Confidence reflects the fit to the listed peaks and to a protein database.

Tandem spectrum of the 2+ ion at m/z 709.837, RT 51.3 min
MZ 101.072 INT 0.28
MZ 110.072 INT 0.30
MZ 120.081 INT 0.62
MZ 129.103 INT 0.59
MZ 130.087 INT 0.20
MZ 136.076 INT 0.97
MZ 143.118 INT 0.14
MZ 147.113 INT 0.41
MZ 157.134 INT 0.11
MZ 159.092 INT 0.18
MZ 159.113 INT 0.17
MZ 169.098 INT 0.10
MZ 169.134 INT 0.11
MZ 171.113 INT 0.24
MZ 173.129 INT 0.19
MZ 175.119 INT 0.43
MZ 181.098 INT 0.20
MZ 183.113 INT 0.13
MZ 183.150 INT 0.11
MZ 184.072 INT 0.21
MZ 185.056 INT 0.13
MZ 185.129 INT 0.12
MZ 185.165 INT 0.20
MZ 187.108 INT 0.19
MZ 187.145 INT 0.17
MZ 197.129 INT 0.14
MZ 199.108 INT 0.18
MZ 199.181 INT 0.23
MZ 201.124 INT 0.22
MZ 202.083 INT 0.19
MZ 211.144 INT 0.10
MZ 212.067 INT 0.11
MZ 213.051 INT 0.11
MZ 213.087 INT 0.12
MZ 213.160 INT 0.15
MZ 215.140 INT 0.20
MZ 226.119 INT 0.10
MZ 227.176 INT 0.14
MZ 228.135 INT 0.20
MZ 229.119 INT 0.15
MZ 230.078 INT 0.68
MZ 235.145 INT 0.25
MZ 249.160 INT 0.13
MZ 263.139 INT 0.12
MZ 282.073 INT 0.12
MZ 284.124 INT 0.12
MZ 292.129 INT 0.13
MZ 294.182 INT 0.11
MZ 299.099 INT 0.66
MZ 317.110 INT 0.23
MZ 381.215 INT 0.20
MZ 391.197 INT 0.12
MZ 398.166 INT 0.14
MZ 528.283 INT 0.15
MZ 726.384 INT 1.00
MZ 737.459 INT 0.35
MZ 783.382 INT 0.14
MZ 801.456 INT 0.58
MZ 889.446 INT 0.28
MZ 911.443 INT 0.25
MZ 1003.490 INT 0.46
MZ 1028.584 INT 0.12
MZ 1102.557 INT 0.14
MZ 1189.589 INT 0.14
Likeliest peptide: NDSVNYPTFSFK - high, 99%
Modified residues: none
Formula: C65H91N15O21
Backbone bonds with an ion: 9 of 11
Observed mass: 1417.659 Da
Stretches of unproven order: N1-D2, P7-T8
Identified fragments: 120.081 = Imm-F; 129.103 = y1-H2O; 130.087 = y1-NH3; 136.076 = Imm-Y; 147.113 = y1; 159.113 = SV-CO internal; 169.098 = SV-H2O internal; 171.113 = PT-CO internal; 181.098 = PT-H2O internal; 187.108 = SV internal; 199.108 = PT internal; 202.083 = a2; 212.067 = b2-H2O; 213.051 = b2-NH3; 230.078 = b2; 294.182 = y2; 299.099 = b3-H2O; 317.110 = b3; 381.215 = y3; 398.166 = b4-H2O; 528.283 = y4; 726.384 = y6; 889.446 = y7; 1003.490 = y8; 1102.557 = y9; 1189.589 = y10

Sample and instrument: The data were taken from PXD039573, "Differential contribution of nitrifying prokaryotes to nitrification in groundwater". Experimental condition: material: groundwater filter biomass (0.2 µm); setting: karstic carbonate rock aquifer groundwater; extract: phenol-chloroform protein extract, in-gel tryptic digest. Protease: trypsin. Instrument: Q Exactive HF, HCD.